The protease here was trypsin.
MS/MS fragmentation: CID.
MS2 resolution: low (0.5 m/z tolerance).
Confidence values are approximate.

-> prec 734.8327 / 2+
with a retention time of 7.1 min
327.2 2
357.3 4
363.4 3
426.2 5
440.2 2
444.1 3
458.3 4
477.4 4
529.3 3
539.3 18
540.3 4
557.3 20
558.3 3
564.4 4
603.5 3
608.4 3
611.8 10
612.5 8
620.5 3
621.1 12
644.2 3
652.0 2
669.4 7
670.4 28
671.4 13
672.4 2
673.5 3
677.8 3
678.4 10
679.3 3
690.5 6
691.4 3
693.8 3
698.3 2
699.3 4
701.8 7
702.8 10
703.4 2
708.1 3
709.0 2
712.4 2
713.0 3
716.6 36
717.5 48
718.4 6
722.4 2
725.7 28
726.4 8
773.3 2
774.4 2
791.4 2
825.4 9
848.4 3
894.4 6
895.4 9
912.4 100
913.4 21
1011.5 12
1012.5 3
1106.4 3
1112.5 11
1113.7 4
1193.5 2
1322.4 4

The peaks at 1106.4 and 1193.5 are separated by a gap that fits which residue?
The spacing of 87.1 matches serine (S), whose residue mass is 87.0.

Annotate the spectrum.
{"y4": 477.4, "y5": 564.4, "y7": 825.4, "y8": 912.4, "y9": 1011.5, "y10": 1112.5, "y11^2": 621.1, "b3": 357.3, "b4": 458.3, "b5": 557.3, "b7": 791.4, "b10": 1106.4, "b11": 1193.5, "y8-H2O": 894.4, "y8-NH3": 895.4, "y11-H2O^2": 611.8, "b4-H2O": 440.2, "b5-H2O": 539.3, "a5": 529.3, "y6 or y12^2": 678.4, "precursor-H2O^2": 725.7, "b5 13C": 558.3, "y8 13C": 913.4, "y9 13C": 1012.5, "y10 13C": 1113.7}

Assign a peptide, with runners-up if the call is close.
1. IDQTVSM(+15.99)NSNSEK - high

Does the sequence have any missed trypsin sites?
Missed cleavages: none.

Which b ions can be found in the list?
b3, b4, b5, b7, b10 and b11.